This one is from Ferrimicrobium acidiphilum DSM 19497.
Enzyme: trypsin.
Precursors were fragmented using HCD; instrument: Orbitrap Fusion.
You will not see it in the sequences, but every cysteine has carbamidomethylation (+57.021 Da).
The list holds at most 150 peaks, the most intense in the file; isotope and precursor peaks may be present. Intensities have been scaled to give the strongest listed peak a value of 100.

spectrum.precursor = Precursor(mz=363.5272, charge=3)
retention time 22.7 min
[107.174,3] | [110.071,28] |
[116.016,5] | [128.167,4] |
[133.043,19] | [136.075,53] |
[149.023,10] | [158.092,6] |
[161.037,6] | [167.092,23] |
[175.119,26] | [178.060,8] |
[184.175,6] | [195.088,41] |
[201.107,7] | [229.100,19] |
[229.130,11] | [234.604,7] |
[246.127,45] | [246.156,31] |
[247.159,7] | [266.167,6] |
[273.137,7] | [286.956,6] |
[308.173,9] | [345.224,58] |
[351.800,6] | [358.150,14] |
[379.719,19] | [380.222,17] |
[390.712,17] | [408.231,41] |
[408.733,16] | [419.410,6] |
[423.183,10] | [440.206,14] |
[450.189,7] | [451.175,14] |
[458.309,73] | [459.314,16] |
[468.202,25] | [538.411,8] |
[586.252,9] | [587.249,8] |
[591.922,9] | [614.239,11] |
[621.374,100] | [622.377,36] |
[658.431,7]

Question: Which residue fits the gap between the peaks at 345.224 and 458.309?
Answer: The distance between the peaks is 113.085, which fits the residue mass of leucine or isoleucine (L/I), 113.084.

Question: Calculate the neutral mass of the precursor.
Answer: By the relation M = (m/z − 1.00728) × 3, M is 1087.560 Da.

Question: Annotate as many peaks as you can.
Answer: y1 175.119, y2 246.156, y3 345.224, y4 458.309, y5 621.374, y6(2+) 379.719, y7(2+) 408.231, b4 468.202, b4(2+) 234.604, y1-NH3 158.092, y2-NH3 229.130, b4-H2O 450.189, a1 133.043, a2 246.127, a4 440.206, int(GH-CO) 167.092, int(GH) 195.088, int(LGH) 308.173, int(GHY) 358.150, imm(H) 110.071, imm(Y) 136.075, y2 M+1 247.159, y6(2+) M+1 380.222, y7(2+) M+1 408.733, y4 M+1 459.314, y5 M+1 622.377

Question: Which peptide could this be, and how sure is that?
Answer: CLGHYLVAR, probability 99%